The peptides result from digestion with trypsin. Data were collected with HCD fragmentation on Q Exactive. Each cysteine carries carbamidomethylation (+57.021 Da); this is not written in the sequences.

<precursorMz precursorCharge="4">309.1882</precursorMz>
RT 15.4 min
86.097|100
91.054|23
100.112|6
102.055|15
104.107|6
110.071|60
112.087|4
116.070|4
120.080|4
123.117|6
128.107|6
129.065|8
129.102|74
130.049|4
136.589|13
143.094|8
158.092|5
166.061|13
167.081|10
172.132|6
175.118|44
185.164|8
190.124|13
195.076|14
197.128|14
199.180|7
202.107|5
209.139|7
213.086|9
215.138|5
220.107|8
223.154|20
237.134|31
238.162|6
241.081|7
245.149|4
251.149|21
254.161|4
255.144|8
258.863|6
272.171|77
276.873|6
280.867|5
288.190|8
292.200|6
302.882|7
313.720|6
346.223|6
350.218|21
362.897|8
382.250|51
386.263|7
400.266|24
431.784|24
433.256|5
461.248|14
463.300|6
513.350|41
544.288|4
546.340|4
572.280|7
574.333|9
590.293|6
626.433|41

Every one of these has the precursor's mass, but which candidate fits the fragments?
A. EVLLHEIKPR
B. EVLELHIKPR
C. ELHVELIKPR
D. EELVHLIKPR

D, that is, EELVHLIKPR. Matches (b and y ions) = 5 for A, 6 for B, 7 for C and 10 for D.

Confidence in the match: 99%
Interpreted peaks: imm. L/I (86.097), a1 (102.055), imm. H (110.071), imm. R-NH3 (112.087), y2++ (136.589), y1-NH3 (158.092), y1 (175.118), internal VH-CO (209.139), internal HL-CO (223.154), internal VH (237.134), b2-H2O (241.081), internal HL (251.149), y2-H2O (254.161), y2-NH3 (255.144), y2 (272.171), y7+++ (288.190), y5++ (313.720), internal LVH (350.218), y6++ (382.250), y3 (400.266), y7++ (431.784), internal LVHL (463.300), y4 (513.350), b5-H2O (590.293), y5 (626.433)